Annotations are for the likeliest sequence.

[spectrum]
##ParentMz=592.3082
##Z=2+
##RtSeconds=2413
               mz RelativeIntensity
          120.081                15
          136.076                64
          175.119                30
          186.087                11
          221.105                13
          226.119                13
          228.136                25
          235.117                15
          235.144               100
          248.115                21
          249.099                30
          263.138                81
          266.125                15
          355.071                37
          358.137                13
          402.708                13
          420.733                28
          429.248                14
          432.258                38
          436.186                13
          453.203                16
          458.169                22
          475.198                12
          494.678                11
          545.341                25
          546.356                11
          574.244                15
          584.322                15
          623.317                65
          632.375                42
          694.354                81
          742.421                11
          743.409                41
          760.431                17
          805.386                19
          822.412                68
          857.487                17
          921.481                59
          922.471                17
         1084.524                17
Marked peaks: 136.076 -> immonium Y | 175.119 -> y1 | 228.136 -> internal VQ | 235.144 -> a2 | 263.138 -> b2 | 402.708 -> y7-H2O(2+) | 436.186 -> y3-NH3 | 623.317 -> y5 | 694.354 -> y6 | 805.386 -> y7-NH3 | 822.412 -> y7 | 921.481 -> y8
Call: VYVQAGIYDR - very high
PTMs: none; Monoisotopic mass: 1182.6033 Da; Explained intensity: 53%; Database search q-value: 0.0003; Protein: DNA, SC020 (AO090020000216, Q2U4T0); Position in protein: 298-307; Neutral mass: 1182.602 Da; Order not shown by the fragments: V1-Y2, G6-D9

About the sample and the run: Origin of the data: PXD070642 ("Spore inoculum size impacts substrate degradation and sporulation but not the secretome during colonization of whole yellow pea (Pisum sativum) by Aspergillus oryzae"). Organisms in this study: Lathyrus oleraceus and Aspergillus oryzae RIB40. The study asks how spore inoculum size affects solid-state fermentation of whole yellow pea by Aspergillus oryzae, grown for 7 days. Aqueous extracts of colonized peas from different inoculum sizes were compared by secretome proteomics, alongside enzyme assays, colonization, biomass loss and sporulation. Recorded for this sample: material: aqueous extract of colonized pea; time: 7 days; medium: whole yellow pea (solid-state fermentation). The protein sample was treated with trypsin for digestion. The measurements were made on Orbitrap Exploris 480.